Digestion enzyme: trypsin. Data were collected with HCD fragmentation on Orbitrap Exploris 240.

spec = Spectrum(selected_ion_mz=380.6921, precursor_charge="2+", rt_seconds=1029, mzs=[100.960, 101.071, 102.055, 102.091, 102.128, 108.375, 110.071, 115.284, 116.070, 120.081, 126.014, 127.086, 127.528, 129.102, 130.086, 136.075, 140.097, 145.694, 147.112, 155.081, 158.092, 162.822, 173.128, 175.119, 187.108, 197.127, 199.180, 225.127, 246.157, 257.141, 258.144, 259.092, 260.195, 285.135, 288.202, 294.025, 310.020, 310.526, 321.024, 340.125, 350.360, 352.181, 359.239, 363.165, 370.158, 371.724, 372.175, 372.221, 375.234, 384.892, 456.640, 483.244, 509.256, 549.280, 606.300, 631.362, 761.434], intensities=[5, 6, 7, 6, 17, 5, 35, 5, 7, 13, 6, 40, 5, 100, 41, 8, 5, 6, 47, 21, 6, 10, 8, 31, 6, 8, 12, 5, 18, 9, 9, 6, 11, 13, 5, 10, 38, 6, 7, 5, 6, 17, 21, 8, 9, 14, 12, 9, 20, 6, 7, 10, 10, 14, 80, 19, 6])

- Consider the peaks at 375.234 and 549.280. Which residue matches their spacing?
  The gap equals 174.046 and corresponds to cysteine (C) with propionamide, which has a residue mass of 174.046.

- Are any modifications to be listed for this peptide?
  Yes, as follows: propionamide on C4.

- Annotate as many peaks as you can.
  a2	127.086
b2	155.081
y1-NH3	158.092
y1	175.119
y2	288.202
y6 2+	352.181
prec-NH3 2+	372.175
y3	375.234
y4	549.280
y5	606.300

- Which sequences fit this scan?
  {"GPGC[+71.0371]SLR": 0.90}